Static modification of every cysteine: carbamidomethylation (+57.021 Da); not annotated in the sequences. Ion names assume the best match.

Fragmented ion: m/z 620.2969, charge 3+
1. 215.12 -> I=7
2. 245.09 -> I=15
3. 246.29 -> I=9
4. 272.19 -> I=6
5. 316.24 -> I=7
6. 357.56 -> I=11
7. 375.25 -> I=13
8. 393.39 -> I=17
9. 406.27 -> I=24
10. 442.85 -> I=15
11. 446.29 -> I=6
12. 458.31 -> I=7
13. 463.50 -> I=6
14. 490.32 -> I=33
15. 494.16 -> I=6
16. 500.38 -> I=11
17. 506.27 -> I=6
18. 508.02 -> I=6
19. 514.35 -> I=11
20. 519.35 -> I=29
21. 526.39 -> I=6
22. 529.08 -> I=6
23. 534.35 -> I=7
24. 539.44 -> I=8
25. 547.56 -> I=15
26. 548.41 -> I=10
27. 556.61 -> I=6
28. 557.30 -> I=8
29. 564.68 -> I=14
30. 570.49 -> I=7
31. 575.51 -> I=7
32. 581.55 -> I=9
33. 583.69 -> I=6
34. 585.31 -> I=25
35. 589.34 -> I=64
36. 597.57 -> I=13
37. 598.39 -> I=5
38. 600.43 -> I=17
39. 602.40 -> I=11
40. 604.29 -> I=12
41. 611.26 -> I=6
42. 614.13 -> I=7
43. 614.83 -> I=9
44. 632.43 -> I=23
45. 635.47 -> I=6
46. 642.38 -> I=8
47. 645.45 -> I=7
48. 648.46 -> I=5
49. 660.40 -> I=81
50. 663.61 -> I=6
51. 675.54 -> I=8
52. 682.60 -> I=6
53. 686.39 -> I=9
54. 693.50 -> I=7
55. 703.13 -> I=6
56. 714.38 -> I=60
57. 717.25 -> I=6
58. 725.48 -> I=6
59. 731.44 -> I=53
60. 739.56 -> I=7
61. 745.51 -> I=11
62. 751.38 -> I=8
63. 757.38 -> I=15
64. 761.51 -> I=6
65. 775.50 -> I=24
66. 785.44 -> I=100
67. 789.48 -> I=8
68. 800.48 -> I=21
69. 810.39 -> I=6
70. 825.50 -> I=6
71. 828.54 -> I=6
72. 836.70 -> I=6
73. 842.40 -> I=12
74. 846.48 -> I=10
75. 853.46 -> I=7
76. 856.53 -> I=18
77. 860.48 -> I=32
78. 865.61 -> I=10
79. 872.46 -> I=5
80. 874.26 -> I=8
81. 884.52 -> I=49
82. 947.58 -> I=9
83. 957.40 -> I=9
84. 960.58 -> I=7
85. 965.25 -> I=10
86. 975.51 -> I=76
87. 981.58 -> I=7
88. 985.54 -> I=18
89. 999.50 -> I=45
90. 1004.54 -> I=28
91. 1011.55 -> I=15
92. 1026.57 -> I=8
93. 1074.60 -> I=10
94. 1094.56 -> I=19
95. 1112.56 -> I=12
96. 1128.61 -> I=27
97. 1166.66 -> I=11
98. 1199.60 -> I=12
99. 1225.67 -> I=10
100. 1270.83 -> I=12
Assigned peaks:
272.19 b2
375.25 y3
393.39 b7++
442.85 b8++
490.32 y4
500.38 b9++
514.35 b4
585.31 b5
589.34 y5
600.43 b11++
642.38 y6-H2O
660.40 y6
686.39 a6
714.38 b6
731.44 y7
785.44 b7
860.48 y8
884.52 b8
975.51 y9
981.58 b9-H2O
999.50 b9
1074.60 y10
1128.61 b10
1199.60 b11
Assignment: RDELAEAVDEAAVDEAR
Certainty: near certain
Modifications: none
Molecular formula: C75H123N23O32
Mass error: -0.8 ppm
Intensity explained: 51%
Observed mass: 1857.869 Da
Stretches of unproven order: R1-D2, E3-L4, E15-R17

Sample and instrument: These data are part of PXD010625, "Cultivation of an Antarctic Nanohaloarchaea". The sample: run type: fraction series; organism: Candidatus Nanohaloarchaeum antarcticus with Halorubrum lacusprofundi (enrichment co-culture); material: cells (whole cell protein extract); extract: SDS-PAGE gel slice, in-gel trypsin digest; fraction: gel slice 95-175 kDa. The peptides result from digestion with trypsin. These spectra were measured on Orbitrap Fusion Lumos. Expect fragment mass errors of up to 0.5 m/z.